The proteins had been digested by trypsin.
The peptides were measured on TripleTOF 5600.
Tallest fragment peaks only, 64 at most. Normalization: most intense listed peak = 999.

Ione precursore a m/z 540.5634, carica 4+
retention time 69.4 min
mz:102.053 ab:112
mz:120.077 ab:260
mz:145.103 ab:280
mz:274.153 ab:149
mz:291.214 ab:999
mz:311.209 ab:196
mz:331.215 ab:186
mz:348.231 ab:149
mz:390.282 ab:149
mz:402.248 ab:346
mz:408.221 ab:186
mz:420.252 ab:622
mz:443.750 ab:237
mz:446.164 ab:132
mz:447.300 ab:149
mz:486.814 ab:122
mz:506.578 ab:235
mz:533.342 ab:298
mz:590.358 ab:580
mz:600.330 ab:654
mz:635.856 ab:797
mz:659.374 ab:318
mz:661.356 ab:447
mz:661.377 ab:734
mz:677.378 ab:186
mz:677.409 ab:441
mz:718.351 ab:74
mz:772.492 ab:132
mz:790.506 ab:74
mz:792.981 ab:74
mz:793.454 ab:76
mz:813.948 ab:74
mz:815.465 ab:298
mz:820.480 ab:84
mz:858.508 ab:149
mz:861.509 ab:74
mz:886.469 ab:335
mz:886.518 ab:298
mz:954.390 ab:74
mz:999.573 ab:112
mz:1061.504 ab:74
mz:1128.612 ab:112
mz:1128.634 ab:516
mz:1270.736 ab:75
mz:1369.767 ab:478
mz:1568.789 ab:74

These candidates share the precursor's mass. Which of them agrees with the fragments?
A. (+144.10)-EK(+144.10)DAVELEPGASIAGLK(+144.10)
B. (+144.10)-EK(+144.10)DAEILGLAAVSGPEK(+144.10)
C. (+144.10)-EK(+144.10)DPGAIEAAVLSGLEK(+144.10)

(+144.10)-EK(+144.10)DPGAIEAAVLSGLEK(+144.10), listed as C. Counting the matched b and y ions gives 3 for A, 6 for B and 15 for C.

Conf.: near certain
Peak identities:
274.153  b1+
291.214  y1+
402.248  y2-H2O+
408.221  b5++
420.252  y2+
443.750  b6++
533.342  y3+
590.358  y4+
600.330  b9++
635.856  b10++
659.374  y5-H2O+
661.377  b3+
813.948  b14++
815.465  b5+
999.573  b7+
1128.612  b8+
1369.767  b11+